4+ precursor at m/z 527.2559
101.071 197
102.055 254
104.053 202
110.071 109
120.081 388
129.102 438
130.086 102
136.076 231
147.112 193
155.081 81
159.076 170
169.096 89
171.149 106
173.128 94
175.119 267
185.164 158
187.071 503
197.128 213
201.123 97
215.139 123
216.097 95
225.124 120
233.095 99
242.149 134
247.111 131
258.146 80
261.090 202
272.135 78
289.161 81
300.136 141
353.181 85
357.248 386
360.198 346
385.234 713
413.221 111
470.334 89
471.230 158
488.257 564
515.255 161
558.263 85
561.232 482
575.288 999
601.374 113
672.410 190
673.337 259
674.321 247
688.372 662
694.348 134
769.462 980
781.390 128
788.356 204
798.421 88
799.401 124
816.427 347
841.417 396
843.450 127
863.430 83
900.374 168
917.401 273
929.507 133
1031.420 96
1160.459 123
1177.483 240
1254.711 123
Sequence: KMEGDLNEMEIQLSQANR
Match probability: 0.99
Could also be: -
Mods: none; Calculated mass: 2104.9881 Da; Share of listed intensity explained: 54%; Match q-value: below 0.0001; Observed mass: 2104.994 Da
Fragment assignments:
101.071 197 immonium Q
102.055 254 immonium E
104.053 202 immonium M
110.071 109 ?
120.081 388 ?
129.102 438 ?
130.086 102 ?
136.076 231 ?
147.112 193 ?
155.081 81 ?
159.076 170 int EG-CO
169.096 89 ?
171.149 106 ?
173.128 94 int LS-CO
175.119 267 y1
185.164 158 ?
187.071 503 int EG
197.128 213 ?
201.123 97 int LS
215.139 123 ?
216.097 95 int SQ
225.124 120 ?
233.095 99 int ME-CO
242.149 134 int IQ
247.111 131 ?
258.146 80 ?
261.090 202 int ME
272.135 78 y2-NH3
289.161 81 y2
300.136 141 ?
353.181 85 ?
357.248 386 ?
360.198 346 y3
385.234 713 ?
413.221 111 ?
470.334 89 ?
471.230 158 y4-NH3
488.257 564 y4
515.255 161 ?
558.263 85 y5-NH3
561.232 482 b5
575.288 999 y5
601.374 113 ?
672.410 190 ?
673.337 259 ?
674.321 247 b6
688.372 662 y6
694.348 134 ?
769.462 980 ?
781.390 128 ?
788.356 204 b7
798.421 88 y7-H2O
799.401 124 y7-NH3
816.427 347 y7
841.417 396 ?
843.450 127 ?
863.430 83 ?
900.374 168 b8-NH3
917.401 273 b8
929.507 133 y8
1031.420 96 b9-NH3
1160.459 123 b10-NH3
1177.483 240 b10
1254.711 123 ?

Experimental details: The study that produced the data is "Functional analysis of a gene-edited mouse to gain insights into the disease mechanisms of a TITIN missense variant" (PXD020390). The sample was sourced from Mus musculus. The study characterises a CRISPR-edited mouse carrying the titin A178D missense variant, which is linked to non-compaction and dilated cardiomyopathy, to find the disease mechanism. Unsupervised proteomics compared hearts from wild-type and homozygous A178D littermates, with the myofilament and cytoplasmic protein fractions analysed separately. The peptides come from proteins digested with trypsin. Instrument = Q Exactive.